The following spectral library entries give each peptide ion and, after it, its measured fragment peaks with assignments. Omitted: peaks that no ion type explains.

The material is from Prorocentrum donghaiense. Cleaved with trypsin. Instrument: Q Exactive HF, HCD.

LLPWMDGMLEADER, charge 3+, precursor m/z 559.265
102.0552[0.29] [E immonium] 104.0531[0.36] [M immonium] 159.0914[0.21] [W immonium] 175.1186[0.23] [y1+] 199.1802[0.47] [a2+] 215.1383[0.14] [int. LE-CO]
227.1748[0.14] [b2+] 243.1343[0.11] [int. LE] 256.1436[0.25] [int. PW-CO] 284.1383[0.41] [int. PW] 286.1486[0.03] [y2-H2O+] 304.1607[1.00] [y2+]
415.1785[0.06] [int. PWM] 419.1871[0.12] [y3+] 490.2243[0.40] [y4+] 530.2058[0.17] [int. PWMD] 587.2231[0.10] [int. PWMDG] 601.2555[0.09] [y5-H2O+]
619.2645[0.48] [y5+] 718.2668[0.06] [int. PWMDGM] 732.3503[0.22] [y6+] 920.4142[0.12] [y8+] 944.4296[0.04] [b8+] 1035.4359[0.09] [y9+]
1166.4869[0.09] [y10+]
Reliability: 99%

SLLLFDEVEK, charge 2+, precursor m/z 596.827
102.0550[0.08] [E immonium] 120.0807[0.11] [F immonium] 129.1021[0.09] [y1-H2O+] 130.0858[0.03] [y1-NH3+] 147.1124[0.11] [y1+] 173.1282[1.00] [a2+]
199.1799[0.16] [int. LL-CO] 201.1229[0.69] [b2+] 217.0807[0.03] [int. DE-CO] 227.1743[0.09] [int. LL] 235.1075[0.03] [int. FD-CO] 245.0755[0.08] [int. DE]
258.1441[0.04] [y2-H2O+] 263.1016[0.04] [int. FD] 276.1563[0.08] [y2+] 314.2065[0.20] [b3+] 375.2230[0.08] [y3+] 392.1436[0.03] [int. FDE]
504.2642[0.08] [y4+] 619.2916[0.12] [y5+] 766.3594[0.27] [y6+] 879.4462[0.23] [y7+] 992.5295[0.16] [y8+]
Reliability: 99%